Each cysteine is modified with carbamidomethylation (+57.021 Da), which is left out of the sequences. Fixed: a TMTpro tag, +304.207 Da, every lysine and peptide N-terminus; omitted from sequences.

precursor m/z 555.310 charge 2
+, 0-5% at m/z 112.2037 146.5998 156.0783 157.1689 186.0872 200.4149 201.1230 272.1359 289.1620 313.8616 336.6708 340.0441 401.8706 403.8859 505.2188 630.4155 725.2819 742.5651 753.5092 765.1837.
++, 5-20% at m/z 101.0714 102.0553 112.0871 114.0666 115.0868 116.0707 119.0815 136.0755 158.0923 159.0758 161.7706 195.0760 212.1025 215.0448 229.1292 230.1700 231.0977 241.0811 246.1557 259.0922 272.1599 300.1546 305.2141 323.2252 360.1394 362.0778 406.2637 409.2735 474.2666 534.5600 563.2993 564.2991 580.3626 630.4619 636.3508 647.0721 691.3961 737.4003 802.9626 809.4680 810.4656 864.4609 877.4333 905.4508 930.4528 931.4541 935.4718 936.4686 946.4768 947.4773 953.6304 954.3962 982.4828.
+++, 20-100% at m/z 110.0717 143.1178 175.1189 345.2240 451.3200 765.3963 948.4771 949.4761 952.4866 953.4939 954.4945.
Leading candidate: TTEEVAR
Est. probability: 0.90
Other contenders: none close
Modified residues: only the fixed ones
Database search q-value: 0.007
Source protein: Nestin (NES, P48681)
Order not shown by the fragments: T2-E3
Peak identities: 102.0553: immonium E; 112.0871: immonium R-NH3; 158.0923: y1-NH3; 175.1189: y1; 229.1292: y2-NH3; 246.1557: y2; 300.1546: internal-EVA; 305.2141: cleaved tag; 345.2240: y3; 360.1394: internal-TEE; 406.2637: b1; 474.2666: y4; 636.3508: b3; 737.4003: a4; 765.3963: b4; 864.4609: b5

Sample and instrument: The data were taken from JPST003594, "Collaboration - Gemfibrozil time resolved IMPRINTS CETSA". organism=Homo sapiens. Proteolysis was carried out with trypsin. Note that the data were acquired on Q Exactive with HCD fragmentation.